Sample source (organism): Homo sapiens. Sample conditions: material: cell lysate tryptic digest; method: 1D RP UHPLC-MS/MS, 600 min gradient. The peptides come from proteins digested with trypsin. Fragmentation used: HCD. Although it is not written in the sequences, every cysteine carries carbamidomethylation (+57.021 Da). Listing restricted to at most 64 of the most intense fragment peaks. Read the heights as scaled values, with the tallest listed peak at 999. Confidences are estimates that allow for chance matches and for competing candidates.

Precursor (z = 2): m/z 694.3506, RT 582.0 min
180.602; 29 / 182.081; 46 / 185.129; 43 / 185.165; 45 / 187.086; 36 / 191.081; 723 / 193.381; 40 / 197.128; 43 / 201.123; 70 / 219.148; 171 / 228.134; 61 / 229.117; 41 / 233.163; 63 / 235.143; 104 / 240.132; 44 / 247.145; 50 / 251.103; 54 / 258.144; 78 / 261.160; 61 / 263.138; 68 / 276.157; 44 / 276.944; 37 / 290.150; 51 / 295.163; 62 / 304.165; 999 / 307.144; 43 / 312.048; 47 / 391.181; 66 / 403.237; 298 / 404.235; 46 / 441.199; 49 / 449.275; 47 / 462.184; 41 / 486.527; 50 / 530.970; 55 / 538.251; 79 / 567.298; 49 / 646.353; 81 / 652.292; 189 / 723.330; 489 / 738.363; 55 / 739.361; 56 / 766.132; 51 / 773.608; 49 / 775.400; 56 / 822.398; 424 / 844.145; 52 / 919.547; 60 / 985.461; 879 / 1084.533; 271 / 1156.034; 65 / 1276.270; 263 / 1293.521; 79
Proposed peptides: {"[Carbamyl]-FLVYVANFDEK": "99%"}
From protein: Rab GDP dissociation inhibitor beta (GDI2, P50395)
Position in protein: 143-153
Protein's organism: Homo sapiens
Residues whose order the peaks leave open: E10-K11
Assigned peaks: b2 304.165 | y8 985.461 | b1 191.081 | y6 723.330 | y7 822.398 | b3 403.237 | y9 1084.533 | y5 652.292 | internal VY-CO 235.143 | y4 538.251 | y2-H2O 258.144 | internal VY 263.138 | y3 391.181 | y2 276.157